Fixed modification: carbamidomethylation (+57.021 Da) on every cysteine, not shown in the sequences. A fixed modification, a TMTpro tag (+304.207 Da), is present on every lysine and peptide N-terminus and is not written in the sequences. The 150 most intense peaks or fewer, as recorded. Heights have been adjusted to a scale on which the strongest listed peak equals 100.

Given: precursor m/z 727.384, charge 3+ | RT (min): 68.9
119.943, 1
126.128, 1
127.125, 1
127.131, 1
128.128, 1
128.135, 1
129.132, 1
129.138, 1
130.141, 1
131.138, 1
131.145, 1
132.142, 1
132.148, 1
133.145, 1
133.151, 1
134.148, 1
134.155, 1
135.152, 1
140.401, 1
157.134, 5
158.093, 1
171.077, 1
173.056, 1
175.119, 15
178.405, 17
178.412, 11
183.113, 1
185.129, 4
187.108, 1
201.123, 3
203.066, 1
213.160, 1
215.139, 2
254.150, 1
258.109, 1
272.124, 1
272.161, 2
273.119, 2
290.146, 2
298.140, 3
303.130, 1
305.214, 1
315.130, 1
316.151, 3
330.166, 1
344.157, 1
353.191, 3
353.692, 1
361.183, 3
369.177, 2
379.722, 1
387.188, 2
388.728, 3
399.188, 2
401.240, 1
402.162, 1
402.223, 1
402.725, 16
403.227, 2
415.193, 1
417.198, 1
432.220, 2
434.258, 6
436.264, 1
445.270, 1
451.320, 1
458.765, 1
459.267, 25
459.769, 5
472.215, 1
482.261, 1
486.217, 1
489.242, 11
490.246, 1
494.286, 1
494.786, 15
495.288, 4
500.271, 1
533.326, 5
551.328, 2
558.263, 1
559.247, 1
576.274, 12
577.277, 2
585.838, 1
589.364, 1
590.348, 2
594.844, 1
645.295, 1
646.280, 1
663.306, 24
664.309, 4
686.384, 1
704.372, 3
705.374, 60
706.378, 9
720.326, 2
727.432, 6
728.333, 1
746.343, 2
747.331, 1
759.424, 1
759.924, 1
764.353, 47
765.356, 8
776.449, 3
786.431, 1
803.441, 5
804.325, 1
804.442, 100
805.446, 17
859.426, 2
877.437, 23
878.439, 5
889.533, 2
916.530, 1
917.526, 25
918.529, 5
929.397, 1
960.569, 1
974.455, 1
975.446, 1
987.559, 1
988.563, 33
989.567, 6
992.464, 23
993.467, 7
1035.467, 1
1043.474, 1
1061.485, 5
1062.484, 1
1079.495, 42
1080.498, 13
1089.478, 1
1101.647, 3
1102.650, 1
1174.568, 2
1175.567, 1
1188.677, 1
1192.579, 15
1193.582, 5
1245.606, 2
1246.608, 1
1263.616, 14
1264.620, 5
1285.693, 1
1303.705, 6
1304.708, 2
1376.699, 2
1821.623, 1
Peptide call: EVGDVIALSDITSSGAADR
Match confidence: high, 99%
Modified residues: only the fixed ones
Elemental formula: C85[13C]7H155N23[15N]2O35
Calculated mass: 2179.1293 Da
Intensity explained: 81%
Backbone bonds with an ion: 18 of 18
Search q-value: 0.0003
From protein: Protein Aster-A (GRAMD1A, Q96CP6)
Protein positions: 244-262
Taxon: Homo sapiens
Residues whose order the peaks leave open: none
What each peak is: 175.12 is y1, 290.15 is y2, 361.18 is y3, 432.22 is y4, 489.24 is y5, 576.27 is y6, 663.31 is y7, 764.35 is y8, 877.44 is y9, 992.46 is y10, 1079.50 is y11, 1192.58 is y12, 1263.62 is y13, 1376.70 is y14, 434.26 is b1, 533.33 is b2, 590.35 is b3, 705.37 is b4, 804.44 is b5, 917.53 is b6, 988.56 is b7, 1101.65 is b8, 1188.68 is b9, 1303.71 is b10, 158.09 is y1-NH3, 273.12 is y2-NH3, 344.16 is y3-NH3, 415.19 is y4-NH3, 472.22 is y5-NH3, 558.26 is y6-H2O, 559.25 is y6-NH3, 645.30 is y7-H2O, 646.28 is y7-NH3, 746.34 is y8-H2O, 747.33 is y8-NH3, 859.43 is y9-H2O, 974.46 is y10-H2O, 975.45 is y10-NH3, 1061.49 is y11-H2O, 1174.57 is y12-H2O, 1245.61 is y13-H2O, 786.43 is b5-H2O, 1285.69 is b10-H2O, 776.45 is a5, 889.53 is a6, 960.57 is a7, 157.13 is internal IA-CO, 173.06 is internal GD, 183.11 is internal LS-H2O, 185.13 is internal IA, 201.12 is internal LS, 203.07 is internal SD, 213.16 is internal VI, 215.14 is internal IT, 254.15 is internal ALS-H2O, 258.11 is internal AAD, 272.12 is internal VGD, 272.16 is internal ALS, 298.14 is internal LSD-H2O, 303.13 is internal SSGA, 315.13 is internal GAAD, 316.15 is internal LSD, 330.17 is internal DIT, 387.19 is internal ALSD, 417.20 is internal SDIT, 305.21 is tag ion, 126.13 is reporter, 127.13 is reporter, 127.13 is reporter, 128.13 is reporter, 128.14 is reporter, 129.13 is reporter, 129.14 is reporter, 130.14 is reporter, 131.14 is reporter, 131.15 is reporter, 132.14 is reporter, 132.15 is reporter, 133.15 is reporter, 133.15 is reporter, 134.15 is reporter, 134.16 is reporter, 135.15 is reporter, 490.25 is y5 M+1, 577.28 is y6 M+1, 664.31 is y7 M+1, 706.38 is b4 M+1, 765.36 is y8 M+1, 805.45 is b5 M+1, 878.44 is y9 M+1, 918.53 is b6 M+1, 989.57 is b7 M+1, 993.47 is y10 M+1, 1062.48 is y11-H2O M+1, 1080.50 is y11 M+1, 1102.65 is b8 M+1, 1175.57 is y12-H2O M+1, 1193.58 is y12 M+1, 1246.61 is y13-H2O M+1, 1264.62 is y13 M+1, 1304.71 is b10 M+1

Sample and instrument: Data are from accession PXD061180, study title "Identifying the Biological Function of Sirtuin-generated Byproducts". The sample material stems from Homo sapiens. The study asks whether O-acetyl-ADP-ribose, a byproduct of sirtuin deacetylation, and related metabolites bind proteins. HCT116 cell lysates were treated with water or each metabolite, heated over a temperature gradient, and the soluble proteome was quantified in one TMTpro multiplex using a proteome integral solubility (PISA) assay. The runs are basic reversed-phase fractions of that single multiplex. Experimental condition: strain: HCT116; material: cell lysate; extract: soluble fraction after 48-58 °C heat gradient; multiplexed treatments: water control, O-acetyl-ADP-ribose, ADP-ribose, nicotinamide, NAD, AMP (1 mM each). enzyme=trypsin. Fragment spectra were generated by HCD and measured on Orbitrap Fusion Lumos.